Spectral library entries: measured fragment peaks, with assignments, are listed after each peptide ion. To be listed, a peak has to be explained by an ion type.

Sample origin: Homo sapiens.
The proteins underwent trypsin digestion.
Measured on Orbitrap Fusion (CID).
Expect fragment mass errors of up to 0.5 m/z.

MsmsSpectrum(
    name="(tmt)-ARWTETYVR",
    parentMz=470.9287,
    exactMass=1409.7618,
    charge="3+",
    peak_mz=[175.16, 229.29, 437.50, 440.31, 465.25, 487.79, 538.27, 539.26, 555.69, 569.66, 619.21, 626.31, 649.26, 667.25, 668.30],
    RelativeIntensity=[19, 14, 39, 12, 72, 13, 34, 13, 26, 100, 91, 10, 6, 14, 7],
    assignment=["y1+", "b2++", "b5++ or y3+", "b2-NH3+", "precursor-H2O+++", "b6++", "y4+", "y4+ isotope", "y8++", "b7++", "b8++", "b3-NH3+", "y5-H2O+", "y5+", "y5+ isotope"]
)
Certainty: 0.99